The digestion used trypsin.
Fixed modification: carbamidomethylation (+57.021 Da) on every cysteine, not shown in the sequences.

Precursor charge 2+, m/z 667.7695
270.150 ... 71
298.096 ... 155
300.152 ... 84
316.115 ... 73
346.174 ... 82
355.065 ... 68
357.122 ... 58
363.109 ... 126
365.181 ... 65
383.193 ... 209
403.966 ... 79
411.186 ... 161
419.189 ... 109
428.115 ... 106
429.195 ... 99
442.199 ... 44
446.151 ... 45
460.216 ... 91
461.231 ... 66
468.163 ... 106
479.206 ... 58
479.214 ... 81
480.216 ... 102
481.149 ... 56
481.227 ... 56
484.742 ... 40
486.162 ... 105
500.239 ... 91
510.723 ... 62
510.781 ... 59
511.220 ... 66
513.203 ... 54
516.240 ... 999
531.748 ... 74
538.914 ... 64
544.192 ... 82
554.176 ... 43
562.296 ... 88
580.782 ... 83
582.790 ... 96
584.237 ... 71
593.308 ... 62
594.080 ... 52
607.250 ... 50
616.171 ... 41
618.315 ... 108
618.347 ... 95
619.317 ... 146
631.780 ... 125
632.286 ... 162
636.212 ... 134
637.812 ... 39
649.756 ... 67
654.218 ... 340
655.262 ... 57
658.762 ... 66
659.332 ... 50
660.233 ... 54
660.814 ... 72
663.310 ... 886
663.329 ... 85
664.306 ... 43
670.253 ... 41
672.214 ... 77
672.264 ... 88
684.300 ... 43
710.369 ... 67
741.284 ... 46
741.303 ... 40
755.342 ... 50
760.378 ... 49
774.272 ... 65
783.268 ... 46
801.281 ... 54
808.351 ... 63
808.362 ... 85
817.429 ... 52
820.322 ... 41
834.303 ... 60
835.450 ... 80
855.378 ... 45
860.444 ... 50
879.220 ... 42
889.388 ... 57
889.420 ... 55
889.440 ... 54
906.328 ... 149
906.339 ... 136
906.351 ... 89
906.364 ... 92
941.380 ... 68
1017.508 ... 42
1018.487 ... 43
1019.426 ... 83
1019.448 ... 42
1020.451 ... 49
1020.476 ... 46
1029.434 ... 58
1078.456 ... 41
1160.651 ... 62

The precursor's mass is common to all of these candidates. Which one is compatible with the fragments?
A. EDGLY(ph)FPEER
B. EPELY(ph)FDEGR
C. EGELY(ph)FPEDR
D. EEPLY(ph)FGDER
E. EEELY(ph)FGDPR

The answer is EGELY(ph)FPEDR, option C.

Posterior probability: 99%
Marked peaks:
* 316.115 = b3
* 411.186 = b4-H2O
* 419.189 = y3
* 429.195 = b4
* 486.162 = int. ELY(ph)
* 516.240 = y4
* 654.218 = b5-H2O
* 658.762 = precursor-H2O++
* 663.310 = y5
* 801.281 = b6-H2O
* 906.339 = y6
* 1019.426 = y7